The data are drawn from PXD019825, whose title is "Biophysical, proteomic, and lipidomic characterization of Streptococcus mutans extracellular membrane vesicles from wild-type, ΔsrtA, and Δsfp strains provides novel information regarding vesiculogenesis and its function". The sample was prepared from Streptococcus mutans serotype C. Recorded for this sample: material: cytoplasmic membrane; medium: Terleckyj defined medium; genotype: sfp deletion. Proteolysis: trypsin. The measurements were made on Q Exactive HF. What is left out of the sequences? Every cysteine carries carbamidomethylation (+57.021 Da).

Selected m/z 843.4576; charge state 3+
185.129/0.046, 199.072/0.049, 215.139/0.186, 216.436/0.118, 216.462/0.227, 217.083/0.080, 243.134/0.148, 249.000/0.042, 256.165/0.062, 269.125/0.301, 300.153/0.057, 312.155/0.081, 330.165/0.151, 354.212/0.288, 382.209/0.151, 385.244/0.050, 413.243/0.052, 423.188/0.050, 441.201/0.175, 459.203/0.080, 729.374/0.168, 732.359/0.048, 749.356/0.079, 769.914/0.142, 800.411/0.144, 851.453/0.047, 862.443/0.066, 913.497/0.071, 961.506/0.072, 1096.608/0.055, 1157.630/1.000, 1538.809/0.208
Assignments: {"y6+": 749.36, "y7+ +L": 862.44, "y8+ +V": 961.51, "y10+ +PV": 1157.63, "y14+": 1538.81, "y14++": 769.91, "y15++ +Y": 851.45, "b2+ +EI": 243.13, "b3+ +S": 330.17, "b4+ +E": 459.20, "y17-H2O++": 913.50, "b3-H2O+": 312.16, "b4-H2O+": 441.20, "a2+": 215.14, "int LA": 185.13, "int SE-H2O": 199.07, "int SE": 217.08, "int LAA": 256.17, "int PGN": 269.13, "int PGNI": 382.21}
Assignment: EISEILAAYPGNIPVVLHYSNTK
Confidence: fairly confident
Mods: none
Monoisotopic mass: 2527.3322 Da
Explained intensity: 71%
Cleavages seen: 9 of 22
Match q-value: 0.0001
Protein's organism: Streptococcus mutans
Precursor neutral mass: 2527.351 Da
Order not shown by the fragments: E1-I2, I5-A8, P10-I13, P14-V15, H18-K23